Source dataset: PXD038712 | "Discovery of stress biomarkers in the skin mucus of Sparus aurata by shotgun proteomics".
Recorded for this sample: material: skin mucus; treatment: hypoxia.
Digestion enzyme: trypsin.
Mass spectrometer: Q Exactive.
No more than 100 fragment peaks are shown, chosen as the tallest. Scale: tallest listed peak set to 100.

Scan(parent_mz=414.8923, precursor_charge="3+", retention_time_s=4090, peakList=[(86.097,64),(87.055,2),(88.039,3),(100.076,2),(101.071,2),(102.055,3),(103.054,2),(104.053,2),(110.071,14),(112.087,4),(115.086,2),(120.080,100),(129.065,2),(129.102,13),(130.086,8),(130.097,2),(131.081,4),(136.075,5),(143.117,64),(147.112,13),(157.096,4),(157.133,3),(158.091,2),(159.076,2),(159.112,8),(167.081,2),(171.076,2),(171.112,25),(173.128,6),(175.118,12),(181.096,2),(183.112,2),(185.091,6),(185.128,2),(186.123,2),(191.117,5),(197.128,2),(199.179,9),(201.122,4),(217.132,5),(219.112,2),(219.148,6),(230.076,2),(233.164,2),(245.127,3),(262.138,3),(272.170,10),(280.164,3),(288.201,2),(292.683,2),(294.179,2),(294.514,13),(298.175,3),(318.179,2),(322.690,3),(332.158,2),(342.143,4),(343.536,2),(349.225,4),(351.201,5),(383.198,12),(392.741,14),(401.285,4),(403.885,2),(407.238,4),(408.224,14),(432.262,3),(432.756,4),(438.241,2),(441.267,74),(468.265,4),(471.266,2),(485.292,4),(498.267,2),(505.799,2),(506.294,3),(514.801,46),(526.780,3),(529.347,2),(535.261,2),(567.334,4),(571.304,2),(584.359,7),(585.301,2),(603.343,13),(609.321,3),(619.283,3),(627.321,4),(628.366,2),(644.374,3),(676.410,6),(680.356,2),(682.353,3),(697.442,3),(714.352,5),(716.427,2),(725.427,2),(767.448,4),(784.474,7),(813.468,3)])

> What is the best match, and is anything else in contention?
TDNVHFQLLR
Assignment confidence: high

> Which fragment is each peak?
{"Imm-L/I": 86.097, "Imm-N": 87.055, "Imm-D": 88.039, "Imm-Q": 101.071, "Imm-H": 110.071, "Imm-R-17": 112.087, "Imm-F": 120.080, "y1-17": 158.091, "y1": 175.118, "y2": 288.201, "y3": 401.285, "y6^2": 407.238, "y4": 529.347, "y9^2": 571.304, "y5": 676.410, "y6": 813.468}

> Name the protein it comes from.
Tyrosine-protein kinase (JAK1, A0A671VX46), residues 541 to 550.

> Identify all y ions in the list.
y1, y2, y3, y4, y5, y6 and y9.

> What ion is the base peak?
m/z 120.080: Imm-F, the immonium ion of phenylalanine.

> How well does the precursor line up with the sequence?
Error in ppm: +2.7 (calculated m/z 414.8912).